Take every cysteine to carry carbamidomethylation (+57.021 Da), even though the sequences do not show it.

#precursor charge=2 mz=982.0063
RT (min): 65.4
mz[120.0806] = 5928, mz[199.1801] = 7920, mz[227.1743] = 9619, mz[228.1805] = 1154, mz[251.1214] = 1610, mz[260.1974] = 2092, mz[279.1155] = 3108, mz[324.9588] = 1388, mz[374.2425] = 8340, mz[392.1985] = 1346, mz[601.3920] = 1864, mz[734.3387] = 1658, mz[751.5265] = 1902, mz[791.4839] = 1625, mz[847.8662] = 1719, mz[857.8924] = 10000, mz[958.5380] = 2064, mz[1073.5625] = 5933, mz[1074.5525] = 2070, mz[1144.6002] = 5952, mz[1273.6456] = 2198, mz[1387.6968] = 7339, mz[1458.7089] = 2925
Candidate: LLFMANEADLDEELVIK - firm
Modified residues: none | Chemical formula: C88H143N19O29S | Error: -2.0 ppm | Share of listed intensity explained: 76% | Observed mass: 1961.998 Da | Order taken from the database: L10-E12, E13-V15, I16-K17
Peaks accounted for:
ion	m/z
imm(F)	120.0806
a2	199.1801
b2	227.1743
int FM-CO	251.1214
y2	260.1974
int FM	279.1155
b3	374.2425
int LFM	392.1985
y5	601.3920
y8	958.5380
y9	1073.5625
y10	1144.6002
y11	1273.6456
y12	1387.6968
y13	1458.7089

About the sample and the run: Sampled organism(s): Homo sapiens. Cleaved with trypsin. The fragmentation method was HCD.